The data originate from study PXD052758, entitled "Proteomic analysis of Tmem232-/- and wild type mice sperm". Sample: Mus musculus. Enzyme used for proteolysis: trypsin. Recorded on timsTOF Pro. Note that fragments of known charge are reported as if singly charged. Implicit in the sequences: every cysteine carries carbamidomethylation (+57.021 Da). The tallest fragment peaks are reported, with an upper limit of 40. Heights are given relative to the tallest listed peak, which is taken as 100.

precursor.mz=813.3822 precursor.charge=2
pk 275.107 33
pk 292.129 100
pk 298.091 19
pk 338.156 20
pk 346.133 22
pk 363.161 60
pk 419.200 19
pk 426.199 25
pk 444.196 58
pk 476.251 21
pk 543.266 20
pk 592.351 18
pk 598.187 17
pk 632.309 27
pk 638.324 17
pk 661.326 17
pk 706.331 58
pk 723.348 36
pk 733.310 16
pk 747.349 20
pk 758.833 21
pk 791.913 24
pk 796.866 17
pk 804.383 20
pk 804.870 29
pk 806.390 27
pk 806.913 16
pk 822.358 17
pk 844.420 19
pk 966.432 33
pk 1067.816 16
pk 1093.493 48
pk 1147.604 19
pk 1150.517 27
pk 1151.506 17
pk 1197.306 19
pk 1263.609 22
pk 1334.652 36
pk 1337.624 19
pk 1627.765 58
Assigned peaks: 444.196 is y3; 543.266 is y4; 706.331 is y5; 1093.493 is y8; 1150.517 is y9; 1263.609 is y10; 632.309 is y10(2+); 1334.652 is y11; 292.129 is b2; 363.161 is b3; 476.251 is b4; 661.326 is b6; 723.348 is y12-NH3(2+); 275.107 is b2-NH3; 346.133 is b3-NH3; 804.383 is parent-H2O(2+); 804.870 is parent-NH3(2+)
Best match: YQALGQCVYVHCK
Match confidence: very strong, 99%
Formula: C71H108N20O20S2
Calculated monoisotopic mass: 1624.7490 Da
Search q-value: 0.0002
Source protein: Phosphatidylglycerophosphatase and protein-tyrosine phosphatase 1 (Ptpmt1, Q66GT5)
Position in protein: 121-133
Taxon: Mus musculus
Stretches of unproven order: Y1-Q2, C7-V8, H11-K13